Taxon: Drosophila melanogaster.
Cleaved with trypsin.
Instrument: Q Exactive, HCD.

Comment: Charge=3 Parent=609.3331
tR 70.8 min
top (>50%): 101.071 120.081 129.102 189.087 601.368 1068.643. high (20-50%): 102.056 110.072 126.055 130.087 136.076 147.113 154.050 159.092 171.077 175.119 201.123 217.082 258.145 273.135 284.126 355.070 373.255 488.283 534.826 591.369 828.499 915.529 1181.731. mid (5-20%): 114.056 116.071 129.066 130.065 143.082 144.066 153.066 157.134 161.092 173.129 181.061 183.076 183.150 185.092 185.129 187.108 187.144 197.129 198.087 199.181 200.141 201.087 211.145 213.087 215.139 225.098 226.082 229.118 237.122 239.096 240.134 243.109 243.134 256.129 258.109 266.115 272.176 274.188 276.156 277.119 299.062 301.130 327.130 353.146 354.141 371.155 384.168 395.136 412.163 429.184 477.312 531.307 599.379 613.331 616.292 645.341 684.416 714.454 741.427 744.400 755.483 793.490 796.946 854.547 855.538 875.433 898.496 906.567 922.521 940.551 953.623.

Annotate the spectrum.
189.087 = a2, 129.102 = y1-H2O, 101.071 = immonium Q, 1068.643 = y9, 159.092 = immonium W, 217.082 = b2, 147.113 = y1, 130.087 = y1-NH3, 258.145 = y2-H2O, 534.826 = y9 2+, 591.369 = y10 2+, 102.056 = immonium E, 1181.731 = y10, 796.946 = y13-NH3 2+, 276.156 = y2, 854.547 = y7, 953.623 = y8, 684.416 = y11 2+, 741.427 = y12 2+, 477.312 = y8 2+, 599.379 = y5, 755.483 = y6, 327.130 = b3-H2O

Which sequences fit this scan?
SEQNWIDVVRPIIEK, 0.99

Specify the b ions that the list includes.
b2.

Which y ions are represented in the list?
y1, y2, y5, y6, y7, y8, y9, y10, y11 and y12.